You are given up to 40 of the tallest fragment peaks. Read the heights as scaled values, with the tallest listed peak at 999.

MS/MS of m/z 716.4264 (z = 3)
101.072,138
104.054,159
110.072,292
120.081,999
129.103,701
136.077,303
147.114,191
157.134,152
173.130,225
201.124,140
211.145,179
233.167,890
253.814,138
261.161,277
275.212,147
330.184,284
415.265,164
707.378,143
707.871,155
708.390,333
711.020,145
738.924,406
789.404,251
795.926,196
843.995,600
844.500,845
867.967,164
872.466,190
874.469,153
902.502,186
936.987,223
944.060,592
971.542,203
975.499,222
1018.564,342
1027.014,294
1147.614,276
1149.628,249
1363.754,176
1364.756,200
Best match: FLSLPIITLKEGQQIGYVK
Est. probability: 90%
Not ruled out: none found
Mods: none
Elemental formula: C102H167N23O27
Calculated mass: 2146.2402 Da
Precursor error: +8.0 ppm
Share of listed intensity explained: 62%
Cleavages seen: 6 of 18
Source protein: PRC-barrel domain protein (DEACI_0527, A0A8S0VVP1)
Order taken from the database: F1-L2, S3-L4, P5-I6, T8-L9, K10-V18
Labelled peaks:
  147.11 y1
  1149.63 y10
  1363.75 y12
  738.92 y13²⁺
  844.00 y15²⁺
  944.06 y17²⁺
  261.16 b2
  129.10 y1-H2O
  330.18 b3-H2O
  233.17 a2
  173.13 int(LS-CO)
  201.12 int(LS)
  211.15 int(LP)
  101.07 imm(Q)
  120.08 imm(F)
  136.08 imm(Y)
  844.50 y15²⁺ isotope
  1364.76 y12 isotope

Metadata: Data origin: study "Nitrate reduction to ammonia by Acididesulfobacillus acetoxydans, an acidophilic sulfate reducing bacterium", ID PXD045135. The sample was sourced from Acididesulfobacillus acetoxydans. Sample details: strain: DSM 29876; material: cells; medium: anoxic basal medium with glycerol and yeast extract; time: mid-exponential phase; treatment: sulfate as electron acceptor (20 mM sulfate). Proteins were digested with trypsin. Mass spectrometer: Orbitrap Exploris 480. Fragmentation method: HCD.